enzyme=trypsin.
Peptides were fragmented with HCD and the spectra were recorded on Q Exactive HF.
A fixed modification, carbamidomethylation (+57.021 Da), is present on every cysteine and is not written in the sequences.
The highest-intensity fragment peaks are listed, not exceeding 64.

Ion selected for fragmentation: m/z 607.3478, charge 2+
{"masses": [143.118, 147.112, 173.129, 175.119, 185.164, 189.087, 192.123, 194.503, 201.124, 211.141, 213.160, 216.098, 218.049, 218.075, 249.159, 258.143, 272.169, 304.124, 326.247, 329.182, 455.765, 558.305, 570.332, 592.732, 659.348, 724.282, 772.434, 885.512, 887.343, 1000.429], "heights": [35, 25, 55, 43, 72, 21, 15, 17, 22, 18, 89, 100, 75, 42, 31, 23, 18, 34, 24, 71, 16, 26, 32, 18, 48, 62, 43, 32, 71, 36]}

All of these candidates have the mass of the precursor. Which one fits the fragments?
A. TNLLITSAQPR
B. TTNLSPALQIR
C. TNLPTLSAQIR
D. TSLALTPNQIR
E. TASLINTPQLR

Answer: A
Matched b and y ions: 8 for A, 1 for B, 4 for C, 2 for D and 1 for E.

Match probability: 0.99
Assignments:
- y1, 175.12
- b2, 216.10
- y2, 272.17
- b3, 329.18
- y5, 558.31
- y6, 659.35
- y7, 772.43
- y8, 885.51